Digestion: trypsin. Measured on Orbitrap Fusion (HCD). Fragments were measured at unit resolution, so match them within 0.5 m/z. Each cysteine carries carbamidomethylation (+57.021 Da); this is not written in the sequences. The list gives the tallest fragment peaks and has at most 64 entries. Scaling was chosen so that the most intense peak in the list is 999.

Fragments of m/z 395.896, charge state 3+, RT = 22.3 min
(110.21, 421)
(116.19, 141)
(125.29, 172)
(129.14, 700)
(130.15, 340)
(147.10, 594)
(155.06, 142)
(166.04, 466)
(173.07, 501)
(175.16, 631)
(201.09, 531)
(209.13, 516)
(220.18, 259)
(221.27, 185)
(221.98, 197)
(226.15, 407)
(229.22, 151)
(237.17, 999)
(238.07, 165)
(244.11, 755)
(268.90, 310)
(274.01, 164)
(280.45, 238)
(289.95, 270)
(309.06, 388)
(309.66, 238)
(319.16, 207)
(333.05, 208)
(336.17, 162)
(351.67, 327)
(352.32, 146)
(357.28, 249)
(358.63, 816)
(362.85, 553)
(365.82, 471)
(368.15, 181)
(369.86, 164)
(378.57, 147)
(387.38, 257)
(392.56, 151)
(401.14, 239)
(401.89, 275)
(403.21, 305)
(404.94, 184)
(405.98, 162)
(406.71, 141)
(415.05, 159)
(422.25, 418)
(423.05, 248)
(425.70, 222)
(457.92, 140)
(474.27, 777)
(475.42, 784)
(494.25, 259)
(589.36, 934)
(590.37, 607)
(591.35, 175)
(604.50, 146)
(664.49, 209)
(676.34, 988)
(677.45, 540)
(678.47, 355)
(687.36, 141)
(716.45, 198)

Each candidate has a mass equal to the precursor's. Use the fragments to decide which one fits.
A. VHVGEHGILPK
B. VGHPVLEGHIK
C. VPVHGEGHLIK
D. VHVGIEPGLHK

Candidate A.

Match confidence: 99%
Fragment assignments:
- y1, 147.10
- y2, 244.11
- y3, 357.28
- y6, 664.49
- y6(2+), 333.05
- y8(2+), 425.70
- y9(2+), 475.42
- b2, 237.17
- b3, 336.17
- b7, 716.45
- b7(2+), 358.63
- y1-H2O, 129.14
- y2-H2O, 226.15
- a2, 209.13
- imm H, 110.21